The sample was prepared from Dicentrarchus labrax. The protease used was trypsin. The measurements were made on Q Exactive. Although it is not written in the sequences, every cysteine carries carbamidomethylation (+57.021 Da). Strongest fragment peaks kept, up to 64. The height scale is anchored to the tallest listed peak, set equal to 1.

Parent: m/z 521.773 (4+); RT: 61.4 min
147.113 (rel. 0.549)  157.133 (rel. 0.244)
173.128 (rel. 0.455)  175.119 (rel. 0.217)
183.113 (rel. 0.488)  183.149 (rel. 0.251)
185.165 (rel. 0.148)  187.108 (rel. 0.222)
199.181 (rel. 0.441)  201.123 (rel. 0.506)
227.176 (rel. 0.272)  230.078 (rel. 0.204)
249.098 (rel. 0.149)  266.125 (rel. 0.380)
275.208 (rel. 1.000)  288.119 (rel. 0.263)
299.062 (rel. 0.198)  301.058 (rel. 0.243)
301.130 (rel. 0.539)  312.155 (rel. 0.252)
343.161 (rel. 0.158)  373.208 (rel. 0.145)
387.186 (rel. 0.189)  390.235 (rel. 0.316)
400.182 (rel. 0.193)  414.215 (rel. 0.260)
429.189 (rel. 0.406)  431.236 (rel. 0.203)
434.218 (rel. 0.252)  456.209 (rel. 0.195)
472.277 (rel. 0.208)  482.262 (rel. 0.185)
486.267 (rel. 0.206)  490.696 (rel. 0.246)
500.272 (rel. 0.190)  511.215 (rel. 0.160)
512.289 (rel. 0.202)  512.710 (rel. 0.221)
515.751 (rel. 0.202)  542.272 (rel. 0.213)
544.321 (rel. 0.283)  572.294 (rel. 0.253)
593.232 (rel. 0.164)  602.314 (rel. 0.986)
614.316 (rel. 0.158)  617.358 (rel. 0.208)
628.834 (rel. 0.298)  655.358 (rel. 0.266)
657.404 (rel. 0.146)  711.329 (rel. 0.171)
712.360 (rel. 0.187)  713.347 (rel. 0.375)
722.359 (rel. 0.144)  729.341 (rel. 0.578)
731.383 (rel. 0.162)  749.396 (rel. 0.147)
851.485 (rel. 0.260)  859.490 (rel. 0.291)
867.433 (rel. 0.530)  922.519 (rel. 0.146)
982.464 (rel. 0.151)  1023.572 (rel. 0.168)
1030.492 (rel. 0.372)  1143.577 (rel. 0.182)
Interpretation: VTEGLNDVILYHQPDDKK (very high)
Modified residues: none
Backbone bonds with an ion: 13 of 17
Precursor neutral mass: 2083.063 Da
Assignments:
147.113  y1
275.208  y2
390.235  y3
602.314  y5
867.433  y7
434.218  y7²⁺
1030.492  y8
515.751  y8²⁺
1143.577  y9
572.294  y9²⁺
628.834  y10²⁺
201.123  b2
387.186  b4
500.272  b5
614.316  b6
729.341  b7
373.208  y3-NH3
187.108  y3-NH3²⁺
712.360  y6-H2O
713.347  y6-NH3
183.113  b2-H2O
312.155  b3-H2O
482.262  b5-H2O
711.329  b7-H2O
173.128  a2
472.277  a5
199.181  IL-CO internal
227.176  IL internal
230.078  ND internal
266.125  HQ internal
288.119  TEG internal
301.130  YH internal
343.161  LND internal
400.182  GLND internal
414.215  LYH internal
429.189  YHQ internal
456.209  PDDK internal
542.272  LYHQ internal
Probably co-isolated: LSEPITAGHLINAAR, charge 3, m/z 521.63; its peaks: y1 175.119, y4 431.236, y5 544.321, y6 657.404, y8 851.485, y9 922.519, y10 1023.572